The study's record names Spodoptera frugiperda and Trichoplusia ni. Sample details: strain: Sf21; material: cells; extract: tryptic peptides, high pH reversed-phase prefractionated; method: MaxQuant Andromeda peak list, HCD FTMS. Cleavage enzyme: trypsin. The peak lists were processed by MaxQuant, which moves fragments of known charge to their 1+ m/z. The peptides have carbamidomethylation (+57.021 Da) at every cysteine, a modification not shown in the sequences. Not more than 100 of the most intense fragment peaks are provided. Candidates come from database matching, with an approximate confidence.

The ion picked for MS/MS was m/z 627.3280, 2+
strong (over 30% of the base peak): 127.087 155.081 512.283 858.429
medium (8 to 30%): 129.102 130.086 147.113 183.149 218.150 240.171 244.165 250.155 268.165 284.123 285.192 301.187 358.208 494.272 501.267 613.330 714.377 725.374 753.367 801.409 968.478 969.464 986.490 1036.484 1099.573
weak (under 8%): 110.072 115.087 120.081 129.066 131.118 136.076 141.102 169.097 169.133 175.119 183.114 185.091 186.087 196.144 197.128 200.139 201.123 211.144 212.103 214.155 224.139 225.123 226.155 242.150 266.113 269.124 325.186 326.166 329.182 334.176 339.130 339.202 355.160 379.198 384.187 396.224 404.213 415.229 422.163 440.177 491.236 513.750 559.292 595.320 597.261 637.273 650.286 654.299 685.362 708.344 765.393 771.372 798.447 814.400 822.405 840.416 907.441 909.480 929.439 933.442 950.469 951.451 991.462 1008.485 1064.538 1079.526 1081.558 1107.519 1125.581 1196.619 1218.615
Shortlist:
- GPLQGSTTPGGGPK | 99%
Modified residues: none; Formula: C53H88N16O19; Monoisotopic mass: 1252.6412 Da; Mass error: +0.2 ppm; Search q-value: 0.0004; Neutral mass: 1252.641 Da; Order not fixed by the main ion series: none
Ions assigned:
155.08: b2
512.28: y6
858.43: y10
127.09: a2
969.46: y11-NH3
268.17: b3
129.10: y1-H2O
968.48: y11-H2O
986.49: y11
801.41: y9
714.38: y8
147.11: y1
613.33: y7
240.17: a3
250.16: b3-H2O
1099.57: y12
301.19: y3
183.15: int PL-CO
130.09: y1-NH3
244.17: y2
358.21: y4
339.20: int PLQ
840.42: y10-H2O
269.12: int PGGG
415.23: y5
396.22: b4
211.14: int PL
242.15: int LQ
226.16: y2-H2O
214.16: int LQ-CO
212.10: int PGG
186.09: int QG
379.20: b4-NH3
822.41: b9-NH3
595.32: y7-H2O
1196.62: y13
1081.56: y12-H2O